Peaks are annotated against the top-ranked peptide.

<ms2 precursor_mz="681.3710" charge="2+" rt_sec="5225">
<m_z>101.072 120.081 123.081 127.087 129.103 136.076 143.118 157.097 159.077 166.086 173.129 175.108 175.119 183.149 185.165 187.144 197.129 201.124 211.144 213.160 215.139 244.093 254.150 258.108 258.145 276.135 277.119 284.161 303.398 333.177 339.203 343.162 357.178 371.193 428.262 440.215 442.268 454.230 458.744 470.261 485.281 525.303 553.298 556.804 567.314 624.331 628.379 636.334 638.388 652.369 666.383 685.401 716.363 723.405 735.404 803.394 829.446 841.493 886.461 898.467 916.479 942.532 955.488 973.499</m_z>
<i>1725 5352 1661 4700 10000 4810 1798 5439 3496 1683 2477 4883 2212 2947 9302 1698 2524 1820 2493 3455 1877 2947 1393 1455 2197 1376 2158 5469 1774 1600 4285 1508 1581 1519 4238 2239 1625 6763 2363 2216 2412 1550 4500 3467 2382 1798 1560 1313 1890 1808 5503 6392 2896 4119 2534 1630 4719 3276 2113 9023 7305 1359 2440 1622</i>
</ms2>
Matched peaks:
mz,ion
898.467,b8-H2O
916.479,b8
454.230,internal-PIQD
666.383,b6
157.097,y2-H2O
175.108,y2
136.076,immonium Y
829.446,b7
553.298,internal-PIQDV
339.203,internal-PIQ
183.149,a2
716.363,internal-PIQDVY
211.144,b2
567.314,b5
258.145,internal-TGV
638.388,a6
101.072,immonium Q
333.177,y4
357.178,internal-IQD
343.162,internal-QDV
Interpretation: LPIQDVYSITGVG, probability 99%
Elemental formula: C62H100N14O20 | Calculated monoisotopic mass: 1360.7238 Da | Mass error: +2.7 ppm | Explained intensity: 39% | Cleavages seen: 7 of 12 | Measured neutral mass: 1360.727 Da | Specificity: one end was not made by the enzyme | Order not fixed by the main ion series: L1-P2, I3-D5, T10-G11, V12-G13

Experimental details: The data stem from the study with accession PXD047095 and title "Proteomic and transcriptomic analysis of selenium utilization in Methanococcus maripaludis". Species sampled: Methanococcus maripaludis. Sample details: strain: JJ (DSM 2067); genome: CP026606; material: cells; medium: McSe medium. Proteins were cut into peptides with trypsin. Fragment spectra were generated by HCD and measured on Q Exactive.